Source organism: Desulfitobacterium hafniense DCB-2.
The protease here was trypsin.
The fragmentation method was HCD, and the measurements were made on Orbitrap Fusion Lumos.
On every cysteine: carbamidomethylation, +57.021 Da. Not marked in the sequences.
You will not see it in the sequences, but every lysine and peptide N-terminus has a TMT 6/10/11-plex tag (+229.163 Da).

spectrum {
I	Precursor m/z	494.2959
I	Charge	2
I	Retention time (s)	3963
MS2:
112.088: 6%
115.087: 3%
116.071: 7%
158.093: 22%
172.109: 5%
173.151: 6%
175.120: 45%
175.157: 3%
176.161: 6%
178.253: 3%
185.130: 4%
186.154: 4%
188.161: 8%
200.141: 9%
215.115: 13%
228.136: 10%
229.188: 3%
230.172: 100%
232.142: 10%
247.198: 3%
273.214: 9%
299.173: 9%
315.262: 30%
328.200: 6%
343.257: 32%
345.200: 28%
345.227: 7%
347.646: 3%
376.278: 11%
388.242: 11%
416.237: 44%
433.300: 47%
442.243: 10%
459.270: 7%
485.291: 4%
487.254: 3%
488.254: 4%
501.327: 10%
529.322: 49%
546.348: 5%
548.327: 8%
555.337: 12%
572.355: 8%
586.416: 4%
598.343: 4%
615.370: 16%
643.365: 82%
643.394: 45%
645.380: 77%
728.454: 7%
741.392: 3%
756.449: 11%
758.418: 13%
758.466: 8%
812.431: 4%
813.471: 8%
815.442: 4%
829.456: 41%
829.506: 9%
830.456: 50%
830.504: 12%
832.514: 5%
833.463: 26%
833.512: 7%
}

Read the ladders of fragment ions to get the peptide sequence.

The precursor, m/z 494.2959 with charge state 2+, has neutral mass 986.577 Da.

Starting from water plus a proton (19.018), the y series reads from the C-terminus:
y1 175.120: +156.102 = R
y2 232.142: +57.022 = G
y3 345.227: +113.085 = L/I
y4 459.270: +114.043 = N
y5 572.355: +113.085 = L/I
y6 643.394: +71.039 = A
The whole peptide (MH+) lies 344.19 above the last y ion, matching D with the terminal +229.16

From the N-terminus, the b series, with one proton (1.007) as its origin:
b1 345.200: +344.193 = D with the terminal +229.16
b2 416.237: +71.037 = A
b3 529.322: +113.085 = L/I
b4 643.365: +114.043 = N
b5 756.449: +113.084 = L/I
b6 813.471: +57.022 = G
From the final b ion to the full peptide (MH+, water subtracted): 156.10 = R

DALNIGR, calculated mass 986.571 Da, is the peptide that was matched. The mass differences alone cannot distinguish L from I.

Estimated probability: 0.99
Peak annotations: cleaved tag 230.172, b4 643.365, b3 529.322, y1 175.120, y6 643.394, b2 416.237, b1 345.200, y1-NH3 158.093, a4 615.370, y2-NH3 215.115, a2 388.242, b5 756.449, y2 232.142, a3 501.327, y4-NH3 442.243, internal ALN 299.173, y5 572.355, b6 813.471, y3 345.227, a5 728.454, y4 459.270, R-NH3 immonium 112.088, y3-NH3 328.200, prec-H2O(2+) 485.291